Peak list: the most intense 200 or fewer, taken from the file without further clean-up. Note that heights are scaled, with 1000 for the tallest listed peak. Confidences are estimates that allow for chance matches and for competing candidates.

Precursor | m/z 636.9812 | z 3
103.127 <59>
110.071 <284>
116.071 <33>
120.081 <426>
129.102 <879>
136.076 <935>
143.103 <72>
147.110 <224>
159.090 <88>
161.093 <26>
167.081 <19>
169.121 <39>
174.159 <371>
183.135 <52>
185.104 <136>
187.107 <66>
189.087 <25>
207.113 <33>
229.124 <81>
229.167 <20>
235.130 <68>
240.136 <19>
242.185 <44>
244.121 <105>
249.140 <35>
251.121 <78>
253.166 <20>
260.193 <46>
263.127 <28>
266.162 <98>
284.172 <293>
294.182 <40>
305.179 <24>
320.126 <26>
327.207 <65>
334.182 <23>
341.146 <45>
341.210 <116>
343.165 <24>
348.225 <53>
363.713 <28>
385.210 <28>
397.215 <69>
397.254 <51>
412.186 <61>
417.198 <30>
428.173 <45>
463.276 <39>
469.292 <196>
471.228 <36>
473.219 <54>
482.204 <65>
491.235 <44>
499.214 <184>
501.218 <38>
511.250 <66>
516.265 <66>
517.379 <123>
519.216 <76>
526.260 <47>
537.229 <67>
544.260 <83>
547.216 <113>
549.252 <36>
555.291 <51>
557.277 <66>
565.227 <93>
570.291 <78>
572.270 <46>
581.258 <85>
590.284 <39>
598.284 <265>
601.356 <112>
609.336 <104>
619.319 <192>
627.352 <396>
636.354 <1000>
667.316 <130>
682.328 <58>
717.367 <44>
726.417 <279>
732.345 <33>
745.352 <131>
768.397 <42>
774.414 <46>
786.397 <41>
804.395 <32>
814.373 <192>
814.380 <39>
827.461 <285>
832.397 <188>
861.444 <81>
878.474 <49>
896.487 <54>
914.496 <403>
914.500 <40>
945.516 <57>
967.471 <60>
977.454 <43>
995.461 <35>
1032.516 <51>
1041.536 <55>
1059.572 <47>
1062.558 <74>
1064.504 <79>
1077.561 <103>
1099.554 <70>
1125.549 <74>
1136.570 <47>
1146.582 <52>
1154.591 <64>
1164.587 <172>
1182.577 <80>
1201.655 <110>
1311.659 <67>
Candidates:
1) SPENAVFSYSTVETIHK - 0.99
Calculated monoisotopic mass: 1907.9265 Da | Matched intensity: 50% | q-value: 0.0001 | Measured neutral mass: 1907.922 Da
Explained peaks:
110.071 immonium H
120.081 immonium F
129.102 y1-18
136.076 immonium Y
147.110 y1
161.093 int ST-28
167.081 b2-18
189.087 int ST
266.162 y2-18
284.172 y2
341.146 int PEN
363.713 y6^2
397.254 y3
412.186 int PENA
417.198 int STVE
428.173 b4
499.214 b5
511.250 int PENAV
570.291 a6
581.258 b6-17
598.284 b6
609.336 y5-18
627.352 y5
726.417 y6
745.352 b7
814.373 b8-18
827.461 y7
896.487 y8-18
914.496 y8
995.461 b9
1077.561 y9
1146.582 y10-18
1164.587 y10
1311.659 y11

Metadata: Proteolytic enzyme: trypsin.